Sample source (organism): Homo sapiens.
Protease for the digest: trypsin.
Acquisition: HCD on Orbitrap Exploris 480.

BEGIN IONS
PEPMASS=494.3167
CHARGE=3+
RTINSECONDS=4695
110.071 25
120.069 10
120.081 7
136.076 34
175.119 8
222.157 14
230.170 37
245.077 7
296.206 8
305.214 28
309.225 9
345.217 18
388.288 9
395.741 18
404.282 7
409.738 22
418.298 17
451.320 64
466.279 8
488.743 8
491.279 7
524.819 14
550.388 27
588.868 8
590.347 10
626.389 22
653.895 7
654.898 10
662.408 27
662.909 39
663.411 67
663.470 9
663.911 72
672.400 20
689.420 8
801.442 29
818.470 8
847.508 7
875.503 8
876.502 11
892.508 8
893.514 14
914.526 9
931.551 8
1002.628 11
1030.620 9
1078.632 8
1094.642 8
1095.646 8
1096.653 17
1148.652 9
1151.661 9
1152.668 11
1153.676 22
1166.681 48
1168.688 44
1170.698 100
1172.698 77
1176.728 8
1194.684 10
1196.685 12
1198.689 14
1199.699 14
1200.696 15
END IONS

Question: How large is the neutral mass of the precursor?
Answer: The m/z less the proton mass (1.00728), all multiplied by 3, is 1479.928 Da.

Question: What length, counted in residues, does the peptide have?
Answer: The peptide has 7 residues.

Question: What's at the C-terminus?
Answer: Lysine [K].

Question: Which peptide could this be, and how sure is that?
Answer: [+304.2071]-LRDELVK[+304.2071]
ID confidence: 0.99

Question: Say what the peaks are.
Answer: 305.214 is cleaved tag; 345.217 is b3^2+; 409.738 is b4^2+; 418.298 is b1; 451.320 is y1; 466.279 is b5^2+; 550.388 is y2; 663.470 is y3; 672.400 is b3-NH3; 689.420 is b3; 801.442 is b4-NH3; 818.470 is b4; 914.526 is b5-NH3; 931.551 is b5; 1002.628 is a6; 1030.620 is b6

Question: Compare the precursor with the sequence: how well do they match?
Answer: From the calculated m/z, 494.3163, an error of +0.9 ppm follows.